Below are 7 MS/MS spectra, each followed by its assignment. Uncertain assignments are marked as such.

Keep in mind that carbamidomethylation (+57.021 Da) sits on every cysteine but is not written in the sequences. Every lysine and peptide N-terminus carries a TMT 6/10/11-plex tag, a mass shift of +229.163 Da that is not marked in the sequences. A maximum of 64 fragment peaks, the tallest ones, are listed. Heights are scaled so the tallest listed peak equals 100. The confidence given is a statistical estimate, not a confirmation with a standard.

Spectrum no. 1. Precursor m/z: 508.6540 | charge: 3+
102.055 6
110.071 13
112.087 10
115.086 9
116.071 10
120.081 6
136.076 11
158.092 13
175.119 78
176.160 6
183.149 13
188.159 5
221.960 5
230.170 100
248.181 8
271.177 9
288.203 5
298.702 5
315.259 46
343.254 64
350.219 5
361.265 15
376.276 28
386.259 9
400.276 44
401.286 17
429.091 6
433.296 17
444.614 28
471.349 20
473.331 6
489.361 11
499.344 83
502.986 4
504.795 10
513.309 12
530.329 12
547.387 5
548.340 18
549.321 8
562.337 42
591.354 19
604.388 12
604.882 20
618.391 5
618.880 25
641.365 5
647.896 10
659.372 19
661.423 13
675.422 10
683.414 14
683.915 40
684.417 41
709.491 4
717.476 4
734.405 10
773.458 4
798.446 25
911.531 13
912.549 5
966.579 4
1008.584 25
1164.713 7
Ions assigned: 175.119 [y1], 288.203 [y2], 401.286 [y3], 530.329 [y4], 659.372 [y5], 513.309 [y8++], 591.354 [y10++], 343.254 [b1], 400.276 [b2], 499.344 [b3], 433.296 [b6++], 562.337 [b8++], 618.880 [b9++], 675.422 [b10++], 158.092 [y1-NH3], 271.177 [y2-NH3], 641.365 [y5-H2O], 798.446 [y6-NH3], 911.531 [y7-NH3], 1008.584 [y8-NH3], 504.795 [y8-NH3++], 315.259 [a1], 471.349 [a3], 102.055 [immonium E], 112.087 [immonium R-NH3], 230.170 [whole tag]
Match: LGVPIREELLR (confidence 0.99)

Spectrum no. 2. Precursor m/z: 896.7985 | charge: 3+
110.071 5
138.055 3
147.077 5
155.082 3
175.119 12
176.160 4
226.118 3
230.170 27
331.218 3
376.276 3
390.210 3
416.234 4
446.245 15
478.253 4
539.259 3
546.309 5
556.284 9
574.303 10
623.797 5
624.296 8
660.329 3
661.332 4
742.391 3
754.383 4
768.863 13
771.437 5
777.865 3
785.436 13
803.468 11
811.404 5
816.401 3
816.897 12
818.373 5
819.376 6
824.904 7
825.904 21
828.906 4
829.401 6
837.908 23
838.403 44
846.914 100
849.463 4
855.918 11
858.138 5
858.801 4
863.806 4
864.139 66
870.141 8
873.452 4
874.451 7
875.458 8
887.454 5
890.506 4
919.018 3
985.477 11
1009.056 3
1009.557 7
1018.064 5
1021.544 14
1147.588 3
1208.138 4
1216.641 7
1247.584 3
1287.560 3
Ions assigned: 175.119 [y1], 390.210 [y3], 416.234 [b2], 574.303 [b4], 742.391 [b6], 985.477 [b9], 785.436 [b13++], 890.506 [b15++], 919.018 [b16++], 1018.064 [b18++], 754.383 [y7-H3PO4], 811.404 [y8-H3PO4], 1021.544 [y10-H3PO4], 803.468 [y14-H3PO4++], 1009.056 [b18-H2O++], 1009.557 [b18-NH3++], 546.309 [a4], 864.139 [precursor-H3PO4+++], 230.170 [whole tag]
Match: GEGTPAAGDGLGKPLGPTPS(ph)QSR (confidence 0.80); GEGTPAAGDGLGKPLGPTPSQS(ph)R (confidence 0.10)

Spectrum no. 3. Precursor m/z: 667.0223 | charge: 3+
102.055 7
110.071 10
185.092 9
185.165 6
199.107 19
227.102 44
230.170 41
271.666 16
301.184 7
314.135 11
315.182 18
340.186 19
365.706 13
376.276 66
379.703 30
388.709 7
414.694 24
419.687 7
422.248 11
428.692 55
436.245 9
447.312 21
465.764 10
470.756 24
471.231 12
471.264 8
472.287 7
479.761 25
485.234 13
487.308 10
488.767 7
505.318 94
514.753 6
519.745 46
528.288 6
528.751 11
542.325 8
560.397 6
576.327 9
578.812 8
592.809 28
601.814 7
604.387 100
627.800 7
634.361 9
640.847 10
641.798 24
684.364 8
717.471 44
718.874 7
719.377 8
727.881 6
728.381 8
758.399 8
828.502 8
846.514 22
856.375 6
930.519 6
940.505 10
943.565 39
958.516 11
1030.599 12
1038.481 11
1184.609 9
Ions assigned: 376.276 [y1], 505.318 [y2], 604.387 [y3], 717.471 [y4], 846.514 [y5], 943.565 [y6], 472.287 [y6++], 1030.599 [y7], 856.375 [b5], 428.692 [b5++], 485.234 [b6++], 528.751 [b7++], 641.798 [b9++], 487.308 [y2-H2O], 828.502 [y5-H2O], 542.325 [b3-H3PO4], 271.666 [b3-H3PO4++], 315.182 [b4-H3PO4++], 758.399 [b5-H3PO4], 379.703 [b5-H3PO4++], 419.687 [b5-H2O++], 436.245 [b6-H3PO4++], 958.516 [b7-H3PO4], 1038.481 [b7-H2O], 479.761 [b7-H3PO4++], 519.745 [b7-H2O++], 528.288 [b8-H3PO4++], 1184.609 [b9-H3PO4], 592.809 [b9-H3PO4++], 634.361 [precursor-H3PO4+++], 185.092 [internal SP], 199.107 [internal PE-CO], 227.102 [internal PE], 314.135 [internal SPE], 340.186 [internal PEI], 102.055 [immonium E], 230.170 [whole tag]
Match: RSS(ph)SELSPEIVEK (confidence 0.70); RS(ph)SSELSPEIVEK (confidence 0.25)

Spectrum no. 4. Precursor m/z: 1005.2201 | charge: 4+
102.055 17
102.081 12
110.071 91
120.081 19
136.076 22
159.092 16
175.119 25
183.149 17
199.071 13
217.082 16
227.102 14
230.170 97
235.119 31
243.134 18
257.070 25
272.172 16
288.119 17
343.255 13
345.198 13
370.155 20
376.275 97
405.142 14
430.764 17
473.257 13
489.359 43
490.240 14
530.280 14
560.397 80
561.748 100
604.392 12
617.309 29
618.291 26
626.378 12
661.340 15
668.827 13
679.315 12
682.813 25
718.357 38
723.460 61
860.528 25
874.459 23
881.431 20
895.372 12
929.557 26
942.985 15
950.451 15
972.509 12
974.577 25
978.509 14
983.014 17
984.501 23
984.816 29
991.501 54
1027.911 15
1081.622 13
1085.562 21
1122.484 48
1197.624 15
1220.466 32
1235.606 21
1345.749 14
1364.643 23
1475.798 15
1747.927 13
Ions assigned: 376.275 [y1], 489.359 [y2], 560.397 [y3], 723.460 [y4], 860.528 [y5], 430.764 [y5++], 974.577 [y6], 1345.749 [y9], 874.459 [y12++], 942.985 [y13++], 991.501 [y14++], 661.340 [y14+++], 1085.562 [y16++], 345.198 [b1], 473.257 [b2], 530.280 [b3], 617.309 [b4], 718.357 [b5], 881.431 [b6], 1220.466 [b9], 950.451 [b7-H3PO4], 1122.484 [b9-H3PO4], 1364.643 [b11-H3PO4], 199.071 [internal ES-H2O], 217.082 [internal ES], 235.119 [internal PH], 243.134 [internal LE], 288.119 [internal SEA], 102.055 [immonium E], 110.071 [immonium H], 136.076 [immonium Y], 159.092 [immonium W], 230.170 [whole tag]
Match: DQGSTYS(ph)GDLESEAVSTPHSWEEELNHYALK (confidence 0.98)

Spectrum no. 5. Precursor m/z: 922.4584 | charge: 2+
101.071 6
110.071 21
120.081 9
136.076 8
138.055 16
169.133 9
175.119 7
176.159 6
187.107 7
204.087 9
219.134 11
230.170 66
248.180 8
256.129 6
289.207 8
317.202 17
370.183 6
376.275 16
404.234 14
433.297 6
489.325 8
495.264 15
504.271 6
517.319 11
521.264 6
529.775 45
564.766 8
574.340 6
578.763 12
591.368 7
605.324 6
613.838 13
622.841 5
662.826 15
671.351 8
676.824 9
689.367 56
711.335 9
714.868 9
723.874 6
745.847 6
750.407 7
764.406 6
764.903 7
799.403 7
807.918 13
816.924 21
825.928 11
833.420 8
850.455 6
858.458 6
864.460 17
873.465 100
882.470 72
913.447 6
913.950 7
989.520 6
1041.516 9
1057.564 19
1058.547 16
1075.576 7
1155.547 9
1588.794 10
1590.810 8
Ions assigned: 219.134 [y2], 1155.547 [y11], 317.202 [b1], 404.234 [b2], 517.319 [b3], 574.340 [b4], 689.367 [b5], 833.420 [b7], 989.520 [b8], 495.264 [b8++], 578.763 [b9++], 676.824 [b11++], 1057.564 [y11-H3PO4], 671.351 [b5-H2O], 1058.547 [b9-H3PO4], 529.775 [b9-H3PO4++], 711.335 [b12-H2O++], 714.868 [b13-H3PO4++], 764.406 [b14-H3PO4++], 807.918 [b15-H3PO4++], 289.207 [a1], 489.325 [a3], 873.465 [precursor-H3PO4++], 913.447 [precursor-H2O++], 187.107 [internal VS], 230.170 [whole tag], 764.903 [b14-H3PO4++ iso1], 913.950 [precursor-H2O++ iso1]
Match: SSLGDGSRS(ph)PVSSVSL (confidence 0.99)

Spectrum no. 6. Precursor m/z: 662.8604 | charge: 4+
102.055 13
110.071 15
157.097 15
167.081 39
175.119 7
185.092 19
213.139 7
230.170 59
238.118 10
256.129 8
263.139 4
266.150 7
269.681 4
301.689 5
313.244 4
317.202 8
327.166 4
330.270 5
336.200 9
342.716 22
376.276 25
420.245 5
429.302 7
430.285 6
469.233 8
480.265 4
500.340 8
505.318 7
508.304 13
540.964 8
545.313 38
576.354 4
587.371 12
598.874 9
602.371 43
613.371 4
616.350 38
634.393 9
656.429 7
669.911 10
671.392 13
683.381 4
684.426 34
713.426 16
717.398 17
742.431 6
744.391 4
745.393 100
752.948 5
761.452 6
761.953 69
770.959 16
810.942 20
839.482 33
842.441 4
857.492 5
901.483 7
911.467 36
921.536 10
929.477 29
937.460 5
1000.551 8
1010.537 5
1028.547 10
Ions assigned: 376.276 [y1], 505.318 [y2], 602.371 [y3], 301.689 [y3++], 937.460 [y6], 469.233 [y6++], 683.381 [y8++], 810.942 [y11++], 540.964 [y11+++], 317.202 [b1], 430.285 [b2], 545.313 [b3], 616.350 [b4], 745.393 [b5], 842.441 [b6], 929.477 [b7], 1028.547 [b8], 671.392 [y4-H3PO4], 336.200 [y4-H3PO4++], 742.431 [y5-H3PO4], 839.482 [y6-H3PO4], 420.245 [y6-H3PO4++], 598.874 [y7-H3PO4++], 634.393 [y8-H3PO4++], 669.911 [y9-H3PO4++], 713.426 [y10-H3PO4++], 761.953 [y11-H3PO4++], 911.467 [b7-H2O], 1010.537 [b8-H2O], 717.398 [a5], 901.483 [a7], 1000.551 [a8], 157.097 [internal PS-CO], 167.081 [internal PS-H2O], 185.092 [internal PS], 238.118 [internal PSA-H2O], 256.129 [internal PSA], 327.166 [internal PSAA], 429.302 [internal AK], 500.340 [internal AAK], 587.371 [internal SAAK], 684.426 [internal PSAAK], 102.055 [immonium E], 230.170 [whole tag]
Match: SLDAEPSVPSAAKPAS(ph)PEK (confidence 0.99)

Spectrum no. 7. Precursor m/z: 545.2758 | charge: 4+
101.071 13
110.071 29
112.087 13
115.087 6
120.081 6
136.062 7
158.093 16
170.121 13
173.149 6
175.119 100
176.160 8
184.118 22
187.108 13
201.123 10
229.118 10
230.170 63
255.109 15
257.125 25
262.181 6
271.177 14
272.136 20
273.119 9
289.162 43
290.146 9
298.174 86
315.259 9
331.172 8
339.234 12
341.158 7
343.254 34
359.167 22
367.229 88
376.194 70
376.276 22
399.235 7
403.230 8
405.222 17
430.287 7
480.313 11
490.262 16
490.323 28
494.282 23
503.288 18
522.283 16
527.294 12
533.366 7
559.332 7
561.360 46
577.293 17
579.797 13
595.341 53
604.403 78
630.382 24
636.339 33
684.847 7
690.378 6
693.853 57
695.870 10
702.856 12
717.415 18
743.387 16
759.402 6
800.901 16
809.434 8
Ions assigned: 175.119 [y1], 290.146 [y2], 403.230 [y3], 490.262 [y4], 577.293 [y5], 690.378 [y6], 367.229 [b1], 184.118 [b1++], 480.313 [b2], 595.341 [b3], 298.174 [b3++], 809.434 [b5], 405.222 [b5++], 158.093 [y1-NH3], 272.136 [y2-H2O], 273.119 [y2-NH3], 759.402 [y7-H3PO4], 522.283 [y9-H3PO4++], 579.797 [y10-H3PO4++], 636.339 [y11-H3PO4++], 693.853 [y12-H3PO4++], 743.387 [y13-H3PO4++], 800.901 [y14-H3PO4++], 695.870 [b10-H3PO4++], 339.234 [a1], 201.123 [internal LS], 229.118 [internal LD], 101.071 [immonium Q], 110.071 [immonium H], 112.087 [immonium R-NH3], 230.170 [whole tag]
Match: HLDVDLDRQS(ph)LSSIDR (confidence 0.99)

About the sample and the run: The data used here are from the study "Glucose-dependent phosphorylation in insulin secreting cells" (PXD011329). The biological source of the sample is Rattus norvegicus. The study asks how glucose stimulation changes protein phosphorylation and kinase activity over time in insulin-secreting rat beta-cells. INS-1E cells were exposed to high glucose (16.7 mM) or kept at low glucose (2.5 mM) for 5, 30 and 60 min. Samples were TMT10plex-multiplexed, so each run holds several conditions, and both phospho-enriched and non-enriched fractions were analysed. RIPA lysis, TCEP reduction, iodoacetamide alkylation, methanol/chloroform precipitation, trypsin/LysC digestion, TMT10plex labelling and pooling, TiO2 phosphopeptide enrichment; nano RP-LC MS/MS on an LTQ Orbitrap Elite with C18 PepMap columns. Enzyme used for proteolysis: trypsin. What were the spectra measured on? LTQ Orbitrap Elite.